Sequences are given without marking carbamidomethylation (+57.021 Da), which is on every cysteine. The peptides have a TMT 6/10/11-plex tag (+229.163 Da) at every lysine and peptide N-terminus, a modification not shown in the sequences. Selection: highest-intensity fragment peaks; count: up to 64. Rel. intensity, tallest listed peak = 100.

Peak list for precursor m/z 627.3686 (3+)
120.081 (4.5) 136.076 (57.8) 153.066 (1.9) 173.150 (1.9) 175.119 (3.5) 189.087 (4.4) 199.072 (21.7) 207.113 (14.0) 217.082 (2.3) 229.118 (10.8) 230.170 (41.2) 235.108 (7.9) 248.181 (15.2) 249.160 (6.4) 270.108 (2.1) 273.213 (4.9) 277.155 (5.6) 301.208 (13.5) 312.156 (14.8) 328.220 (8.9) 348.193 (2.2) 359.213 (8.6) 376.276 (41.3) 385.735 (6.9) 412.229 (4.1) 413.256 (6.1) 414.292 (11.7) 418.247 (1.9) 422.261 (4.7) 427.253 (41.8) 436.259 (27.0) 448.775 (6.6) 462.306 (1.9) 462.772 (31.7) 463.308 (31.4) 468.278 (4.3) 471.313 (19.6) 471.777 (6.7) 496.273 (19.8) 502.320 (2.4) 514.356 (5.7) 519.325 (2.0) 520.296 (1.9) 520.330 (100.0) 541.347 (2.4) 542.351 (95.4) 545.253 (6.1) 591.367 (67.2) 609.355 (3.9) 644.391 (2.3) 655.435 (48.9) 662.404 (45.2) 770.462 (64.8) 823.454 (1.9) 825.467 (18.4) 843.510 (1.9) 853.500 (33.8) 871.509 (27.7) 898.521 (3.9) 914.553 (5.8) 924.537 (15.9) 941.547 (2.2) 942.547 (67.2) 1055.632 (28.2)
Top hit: ALGALDTALYAAGSK - 99%
Modified residues: only the fixed ones
Chemical formula: C79[13C]8H144N18[15N]2O25
Calculated monoisotopic mass: 1879.0821 Da
Share of listed intensity explained: 79%
Backbone bonds with an ion: 14 of 14
Specificity: one end was not made by the enzyme
Order not fixed by the main ion series: none
Explained peaks:
m/z 136.08: immonium Y
m/z 189.09: internal DT-CO
m/z 199.07: internal DT-H2O
m/z 207.11: internal YA-CO
m/z 217.08: internal DT
m/z 229.12: internal LD
m/z 230.17: tag ion
m/z 235.11: internal YA
m/z 249.16: internal LY-CO
m/z 273.21: a1+
m/z 277.16: internal LY
m/z 301.21: b1+
m/z 348.19: internal ALY
m/z 376.28: y1+
m/z 414.29: b2+
m/z 463.31: y2+
m/z 471.31: b3+
m/z 502.32: y3-H2O+
m/z 514.36: a4+
m/z 520.33: y3+
m/z 542.35: b4+
m/z 591.37: y4+
m/z 644.39: y5-H2O+
m/z 655.44: b5+
m/z 662.40: y5+
m/z 770.46: b6+
m/z 825.47: y6+
m/z 843.51: a7+
m/z 853.50: b7-H2O+
m/z 871.51: b7+
m/z 914.55: a8+
m/z 924.54: b8-H2O+
m/z 942.55: b8+
m/z 1055.63: b9+

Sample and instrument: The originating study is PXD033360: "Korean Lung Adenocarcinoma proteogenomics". The sample originates from Homo sapiens. The sample: material: lung tissue; clinical group: never-smoker lung adenocarcinoma without EGFR or ALK alteration; extract: tryptic peptides, high-pH reversed-phase fraction, global proteome; fraction: 17. The enzyme used for digestion was trypsin. Instrument: Q Exactive; fragmentation: HCD.